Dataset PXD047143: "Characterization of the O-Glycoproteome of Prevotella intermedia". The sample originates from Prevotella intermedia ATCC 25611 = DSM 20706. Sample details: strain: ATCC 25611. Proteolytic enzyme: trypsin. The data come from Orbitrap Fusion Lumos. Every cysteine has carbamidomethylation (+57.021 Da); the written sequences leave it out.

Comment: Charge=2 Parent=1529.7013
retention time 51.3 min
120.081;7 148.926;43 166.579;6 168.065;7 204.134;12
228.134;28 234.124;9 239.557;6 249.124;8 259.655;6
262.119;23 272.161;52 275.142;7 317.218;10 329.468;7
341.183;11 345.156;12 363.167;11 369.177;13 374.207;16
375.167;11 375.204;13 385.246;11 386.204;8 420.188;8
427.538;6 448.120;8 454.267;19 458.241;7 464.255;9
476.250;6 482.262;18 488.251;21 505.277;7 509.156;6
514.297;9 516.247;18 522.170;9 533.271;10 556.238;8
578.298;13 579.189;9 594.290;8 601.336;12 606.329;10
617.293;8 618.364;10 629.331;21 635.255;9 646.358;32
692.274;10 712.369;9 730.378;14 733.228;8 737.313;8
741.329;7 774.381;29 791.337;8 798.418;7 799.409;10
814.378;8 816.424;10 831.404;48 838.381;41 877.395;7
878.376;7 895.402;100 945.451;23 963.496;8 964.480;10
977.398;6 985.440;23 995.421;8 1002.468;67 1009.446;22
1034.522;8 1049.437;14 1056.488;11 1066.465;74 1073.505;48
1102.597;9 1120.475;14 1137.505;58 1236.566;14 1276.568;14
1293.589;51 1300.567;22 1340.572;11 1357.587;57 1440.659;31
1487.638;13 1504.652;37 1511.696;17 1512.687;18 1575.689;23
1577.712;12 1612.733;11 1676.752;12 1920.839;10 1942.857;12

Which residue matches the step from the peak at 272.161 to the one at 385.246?
Difference 113.085, in line with leucine or isoleucine (L/I) (residue mass 113.084).

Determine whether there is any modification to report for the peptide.
Yes, the peptide is modified: dioxidation on M24 and oxidation on M26.

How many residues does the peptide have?
Its length is 29 residues.

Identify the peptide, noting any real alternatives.
TGIINFTSFASNETAFGYAGNGPM(diox)NM(ox)IGK (prob. 90%)

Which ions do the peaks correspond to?
120.081: imm(F) | 204.134: y2 | 228.134: int(IN) | 234.124: int(NF-CO) | 249.124: int(FT) | 262.119: int(NF) | 272.161: b3 | 317.218: y3 | 345.156: int(NFT-H2O) | 363.167: int(NFT) | 375.167: int(NM(ox)I) | 375.204: int(INF) | 385.246: b4 | 420.188: int(FASN) | 464.255: y4 | 476.250: int(INFT) | 482.262: b5-NH3 | 514.297: y5-CH4SO | 522.170: int(PM(diox)NM(ox)) | 578.298: y5 | 618.364: a6 | 629.331: b6-NH3 | 635.255: int(PM(diox)NM(ox)I) | 646.358: b6 | 692.274: int(PM(diox)NM(ox)IG) | 730.378: b7-NH3 | 741.329: y6 | 774.381: y7-CH4SO | 816.424: b8-H2O | 831.404: y8-CH4SO | 838.381: y7 | 878.376: y8-NH3 | 895.402: y8 | 945.451: y9-CH4SO | 963.496: b9-H2O | 964.480: b9-NH3 | 995.421: y19-NH3++ | 1002.468: y10-CH4SO | 1009.446: y9 | 1049.437: y10-NH3 | 1066.465: y10 | 1073.505: y11-CH4SO | 1120.475: y11-NH3 | 1137.505: y11 | 1236.566: y12-CH4SO | 1293.589: y13-CH4SO | 1300.567: y12 | 1340.572: y13-NH3 | 1357.587: y13 | 1440.659: y14-CH4SO | 1487.638: y14-NH3 | 1504.652: y14 | 1511.696: y15-CH4SO | 1575.689: y15 | 1676.752: y16 | 1942.857: y19-CH4SO

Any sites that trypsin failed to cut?
Zero.

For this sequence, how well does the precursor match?
With a calculated m/z of 1529.6997, the error comes to +1.1 ppm.

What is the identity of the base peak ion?
Identity of m/z 895.402: y8 - the last 8 residues (GPMNMIGK), charge 1+.